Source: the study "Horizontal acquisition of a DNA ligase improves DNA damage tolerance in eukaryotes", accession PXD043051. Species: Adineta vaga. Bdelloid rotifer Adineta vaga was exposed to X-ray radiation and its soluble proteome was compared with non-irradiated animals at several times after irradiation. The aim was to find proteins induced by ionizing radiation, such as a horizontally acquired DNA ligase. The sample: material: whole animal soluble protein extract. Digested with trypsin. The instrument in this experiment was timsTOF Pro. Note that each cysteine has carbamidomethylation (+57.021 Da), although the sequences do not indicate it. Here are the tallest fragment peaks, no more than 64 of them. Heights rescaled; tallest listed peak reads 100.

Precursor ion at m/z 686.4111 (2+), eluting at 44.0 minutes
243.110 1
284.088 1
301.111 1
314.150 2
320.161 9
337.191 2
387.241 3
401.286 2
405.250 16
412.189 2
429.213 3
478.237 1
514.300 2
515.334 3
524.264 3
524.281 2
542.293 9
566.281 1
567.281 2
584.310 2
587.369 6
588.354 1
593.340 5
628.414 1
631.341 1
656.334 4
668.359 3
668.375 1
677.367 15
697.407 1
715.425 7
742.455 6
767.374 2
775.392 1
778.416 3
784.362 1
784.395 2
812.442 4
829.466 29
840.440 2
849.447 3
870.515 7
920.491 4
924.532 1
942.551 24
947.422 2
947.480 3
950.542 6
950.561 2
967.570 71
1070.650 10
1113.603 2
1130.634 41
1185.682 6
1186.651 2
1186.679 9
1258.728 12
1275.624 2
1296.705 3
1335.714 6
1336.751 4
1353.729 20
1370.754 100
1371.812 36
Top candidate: IKYPQNINLLR - 99%
Chemical formula: C63H106N18O16; Monoisotopic mass: 1370.8034 Da; Intensity explained: 38%; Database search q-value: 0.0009; Measured neutral mass: 1370.808 Da
Ion assignments:
243.110 1 ?
284.088 1 ?
301.111 1 ?
314.150 2 ?
320.161 9 ?
337.191 2 ?
387.241 3 b3-H2O
401.286 2 y3
405.250 16 b3
412.189 2 ?
429.213 3 ?
478.237 1 ?
514.300 2 ?
515.334 3 y4
524.264 3 ?
524.281 2 ?
542.293 9 ?
566.281 1 ?
567.281 2 ?
584.310 2 ?
587.369 6 ?
588.354 1 ?
593.340 5 ?
628.414 1 y5
631.341 1 ?
656.334 4 ?
668.359 3 ?
668.375 1 ?
677.367 15 ?
697.407 1 ?
715.425 7 ?
742.455 6 y6
767.374 2 ?
775.392 1 ?
778.416 3 ?
784.362 1 ?
784.395 2 ?
812.442 4 ?
829.466 29 ?
840.440 2 ?
849.447 3 ?
870.515 7 y7
920.491 4 ?
924.532 1 ?
942.551 24 ?
947.422 2 ?
947.480 3 ?
950.542 6 y8-NH3
950.561 2 ?
967.570 71 y8
1070.650 10 ?
1113.603 2 y9-NH3
1130.634 41 y9
1185.682 6 ?
1186.651 2 ?
1186.679 9 ?
1258.728 12 y10
1275.624 2 ?
1296.705 3 ?
1335.714 6 ?
1336.751 4 ?
1353.729 20 ?
1370.754 100 ?
1371.812 36 parent